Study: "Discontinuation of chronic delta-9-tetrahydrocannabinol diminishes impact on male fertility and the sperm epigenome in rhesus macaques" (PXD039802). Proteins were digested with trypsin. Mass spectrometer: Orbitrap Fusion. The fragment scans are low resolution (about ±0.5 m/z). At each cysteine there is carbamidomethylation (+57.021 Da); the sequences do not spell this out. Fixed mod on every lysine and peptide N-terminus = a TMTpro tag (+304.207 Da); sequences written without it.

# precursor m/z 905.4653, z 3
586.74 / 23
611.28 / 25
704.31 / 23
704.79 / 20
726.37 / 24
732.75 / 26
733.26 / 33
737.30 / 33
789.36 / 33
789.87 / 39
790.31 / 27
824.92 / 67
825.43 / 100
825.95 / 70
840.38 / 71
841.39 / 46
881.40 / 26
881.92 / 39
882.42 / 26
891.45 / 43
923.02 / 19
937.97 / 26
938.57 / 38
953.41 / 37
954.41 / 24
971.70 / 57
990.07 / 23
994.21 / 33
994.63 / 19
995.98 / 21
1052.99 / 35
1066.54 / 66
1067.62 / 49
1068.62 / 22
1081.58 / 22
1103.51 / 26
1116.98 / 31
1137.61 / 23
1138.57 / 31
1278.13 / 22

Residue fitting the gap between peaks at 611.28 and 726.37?
The residue matching the gap of 115.09 is aspartate (D), residue mass 115.03.

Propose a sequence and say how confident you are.
  WMDLSEHGFGLALLNDCK (confidence 0.99)

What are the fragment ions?
611.28: y(2)
726.37: y(3)
840.38: y(4)
953.41: y(5)
1066.54: y(6)
1137.61: y(7)
737.30: b(3)
704.31: b(9)++
733.26: b(10)++
789.87: b(11)++
881.92: b(13)++
937.97: b(14)++
1052.99: b(16)++
1103.51: y(17)-H2O++
824.92: y(12)++ or b(12)++
841.39: y(4) iso1
954.41: y(5) iso1
1067.62: y(6) iso1

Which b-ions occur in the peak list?
b3, b9, b10, b11, b13, b14 and b16.

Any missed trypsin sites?
None were missed.

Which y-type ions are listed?
y2, y3, y4, y5, y6 and y7.